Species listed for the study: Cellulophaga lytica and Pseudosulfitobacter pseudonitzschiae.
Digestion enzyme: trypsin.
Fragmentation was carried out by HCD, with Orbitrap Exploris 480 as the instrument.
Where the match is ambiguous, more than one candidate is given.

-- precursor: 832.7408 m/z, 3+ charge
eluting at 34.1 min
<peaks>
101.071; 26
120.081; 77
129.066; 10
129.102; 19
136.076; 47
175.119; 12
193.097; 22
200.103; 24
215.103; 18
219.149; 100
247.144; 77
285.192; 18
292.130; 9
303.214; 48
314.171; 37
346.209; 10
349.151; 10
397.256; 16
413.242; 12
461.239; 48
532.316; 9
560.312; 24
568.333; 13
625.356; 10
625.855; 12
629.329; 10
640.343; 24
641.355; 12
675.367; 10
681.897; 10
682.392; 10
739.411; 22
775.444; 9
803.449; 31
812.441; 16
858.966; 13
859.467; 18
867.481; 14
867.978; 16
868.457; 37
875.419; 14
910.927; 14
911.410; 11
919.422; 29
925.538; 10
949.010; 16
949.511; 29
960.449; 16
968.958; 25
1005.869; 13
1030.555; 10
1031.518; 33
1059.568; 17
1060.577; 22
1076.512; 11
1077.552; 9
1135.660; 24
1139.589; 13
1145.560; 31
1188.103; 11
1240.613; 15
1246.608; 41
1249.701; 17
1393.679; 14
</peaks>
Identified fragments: imm F (120.081) | y1-H2O (129.102) | imm Y (136.076) | internal-VD (215.103) | a2 (219.149) | b2 (247.144) | internal-VVD (314.171) | y3 (397.256) | internal-VVDV (413.242) | b4 (461.239) | a5 (532.316) | b5 (560.312) | y5 (640.343) | y6 (739.411) | y7 (868.457) | y16++ (919.422) | y17-NH3++ (960.449) | y17++ (968.958) | y8 (1031.518) | y9 (1145.560) | y10 (1246.608) | y11 (1393.679)
Proposed sequence: FVVDVVGTDGNFTNYEVNEHLK [confident]
Modifications: none
Elemental formula: C112H166N28O37
Bonds covered: 12 of 21
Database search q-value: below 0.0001
Source protein: Virion core protein (Lumpy skin disease virus)-like protein (Celly_1134, F0RFL4)
Position in protein: 146-167
Protein's organism: Cellulophaga lytica
Residues whose order the peaks leave open: F1-V2, V3-D4, G7-N11, N18-E19, H20-K22